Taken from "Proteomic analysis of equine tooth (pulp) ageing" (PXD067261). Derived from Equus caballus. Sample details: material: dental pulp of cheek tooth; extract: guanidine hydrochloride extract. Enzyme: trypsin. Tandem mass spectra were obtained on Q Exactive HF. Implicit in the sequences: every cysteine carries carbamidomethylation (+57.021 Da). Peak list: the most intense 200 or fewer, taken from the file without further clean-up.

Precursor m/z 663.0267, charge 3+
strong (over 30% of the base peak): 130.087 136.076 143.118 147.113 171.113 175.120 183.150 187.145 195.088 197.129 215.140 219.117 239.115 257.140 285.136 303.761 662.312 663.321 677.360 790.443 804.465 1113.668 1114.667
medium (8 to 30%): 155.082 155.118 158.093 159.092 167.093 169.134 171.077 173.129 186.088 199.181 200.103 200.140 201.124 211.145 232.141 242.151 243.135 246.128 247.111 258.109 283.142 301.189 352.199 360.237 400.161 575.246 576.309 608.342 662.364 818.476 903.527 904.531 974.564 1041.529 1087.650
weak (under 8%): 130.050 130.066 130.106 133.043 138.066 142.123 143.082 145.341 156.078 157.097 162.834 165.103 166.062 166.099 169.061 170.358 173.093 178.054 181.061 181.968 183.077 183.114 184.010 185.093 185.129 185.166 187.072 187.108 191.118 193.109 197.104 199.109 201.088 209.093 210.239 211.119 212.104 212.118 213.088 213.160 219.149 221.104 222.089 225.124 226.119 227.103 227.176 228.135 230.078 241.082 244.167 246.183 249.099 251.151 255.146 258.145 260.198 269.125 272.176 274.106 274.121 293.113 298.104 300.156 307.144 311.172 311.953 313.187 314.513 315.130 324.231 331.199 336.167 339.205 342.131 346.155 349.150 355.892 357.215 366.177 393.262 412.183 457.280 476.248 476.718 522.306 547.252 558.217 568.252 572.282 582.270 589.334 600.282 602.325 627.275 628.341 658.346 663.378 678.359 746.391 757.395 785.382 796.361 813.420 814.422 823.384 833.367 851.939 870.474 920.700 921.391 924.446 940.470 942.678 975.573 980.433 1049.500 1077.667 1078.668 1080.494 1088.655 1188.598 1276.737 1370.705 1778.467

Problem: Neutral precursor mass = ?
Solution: Applying (m/z − 1.00728) × 3 yields 1986.058 Da.

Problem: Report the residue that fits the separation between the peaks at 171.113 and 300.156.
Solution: Peak-to-peak difference 129.043; matches glutamate (E), residue mass 129.043.

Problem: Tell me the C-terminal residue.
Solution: Residue: arginine (R).

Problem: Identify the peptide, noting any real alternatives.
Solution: GLEPGQEYPILLTSEKGR
Match confidence: 99%
Competing matches: none found

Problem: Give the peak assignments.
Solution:
Y immonium	136.076
a2	143.118
y1-NH3	158.093
b2	171.113
y1	175.120
y2	232.141
int(PGQ)	283.142
b3	300.156
int(GQE)	315.130
int(PIL)	324.231
y3	360.237
int(EPGQ)	412.183
int(PGQEY)	575.246
y5	576.309
y6	677.360
y6 iso1	678.359
y7	790.443
y8	903.527
y8 iso1	904.531
y10	1113.668
y10 iso1	1114.667
y11	1276.737
Further peaks fit a co-eluting peptide: THLGLPVFNTVK/2 at m/z 663.39, with y1 147.113, b2 239.115, y2 246.183, b3 352.199, b5 522.306, y5 608.342, y7 804.465, y9 974.564, y10 1087.650